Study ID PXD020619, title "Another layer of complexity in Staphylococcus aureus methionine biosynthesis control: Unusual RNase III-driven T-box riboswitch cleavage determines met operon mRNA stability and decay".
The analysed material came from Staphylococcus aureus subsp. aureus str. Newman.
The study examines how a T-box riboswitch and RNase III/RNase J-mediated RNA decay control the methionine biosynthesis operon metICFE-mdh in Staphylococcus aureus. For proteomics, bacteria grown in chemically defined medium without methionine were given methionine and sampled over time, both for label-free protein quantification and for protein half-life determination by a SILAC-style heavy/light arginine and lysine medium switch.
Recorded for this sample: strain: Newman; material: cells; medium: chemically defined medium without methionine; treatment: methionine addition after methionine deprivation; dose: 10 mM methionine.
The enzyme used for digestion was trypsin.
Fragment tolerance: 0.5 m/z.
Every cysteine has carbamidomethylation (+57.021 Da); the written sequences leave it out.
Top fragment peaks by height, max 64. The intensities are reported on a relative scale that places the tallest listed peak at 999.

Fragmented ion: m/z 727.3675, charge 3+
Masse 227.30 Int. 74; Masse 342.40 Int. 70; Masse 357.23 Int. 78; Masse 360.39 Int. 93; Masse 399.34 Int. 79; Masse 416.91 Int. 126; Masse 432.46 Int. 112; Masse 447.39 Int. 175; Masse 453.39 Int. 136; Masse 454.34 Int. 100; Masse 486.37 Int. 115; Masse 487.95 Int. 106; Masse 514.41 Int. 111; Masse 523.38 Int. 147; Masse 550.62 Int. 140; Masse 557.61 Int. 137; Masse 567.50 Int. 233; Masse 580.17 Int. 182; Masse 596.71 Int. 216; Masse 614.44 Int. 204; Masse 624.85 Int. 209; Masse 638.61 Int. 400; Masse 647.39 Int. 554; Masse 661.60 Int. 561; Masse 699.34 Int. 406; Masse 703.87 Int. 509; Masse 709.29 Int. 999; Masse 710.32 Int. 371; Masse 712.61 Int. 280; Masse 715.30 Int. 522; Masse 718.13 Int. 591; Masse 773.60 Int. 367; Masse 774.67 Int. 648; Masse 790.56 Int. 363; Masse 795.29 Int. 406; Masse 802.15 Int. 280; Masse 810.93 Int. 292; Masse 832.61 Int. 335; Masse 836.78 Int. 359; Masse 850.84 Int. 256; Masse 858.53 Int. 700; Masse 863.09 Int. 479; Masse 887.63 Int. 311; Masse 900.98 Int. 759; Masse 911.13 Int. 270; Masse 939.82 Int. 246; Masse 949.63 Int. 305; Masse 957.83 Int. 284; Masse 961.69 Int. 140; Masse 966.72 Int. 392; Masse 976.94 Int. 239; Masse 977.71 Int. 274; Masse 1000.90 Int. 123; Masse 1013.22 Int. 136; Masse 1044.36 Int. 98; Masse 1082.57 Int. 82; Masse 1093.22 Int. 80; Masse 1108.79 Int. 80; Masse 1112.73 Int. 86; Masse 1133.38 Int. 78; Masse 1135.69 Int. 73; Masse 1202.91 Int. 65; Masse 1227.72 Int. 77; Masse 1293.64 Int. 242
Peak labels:
y3-H2O: 342.40
y3: 360.39
a4: 432.46
y4: 447.39
b11-H2O++: 638.61
b11++: 647.39
y6: 661.60
b12++: 703.87
y7: 774.67
b14-H2O++: 802.15
b14++: 810.93
b7: 832.61
b15-H2O++: 858.53
y8: 887.63
b16++: 911.13
y17-H2O++: 957.83
b8: 961.69
y17++: 966.72
b9: 1108.79
y11-NH3: 1202.91
b11: 1293.64
Putative peptide: TFPNNEEEFNAILTLSVNK - very high
Chemical formula: C97H150N24O33
Theoretical neutral mass: 2179.0797 Da
Explained intensity: 38%
Order not shown by the fragments: T1-F2, P3-E7, N10-A11, V17-K19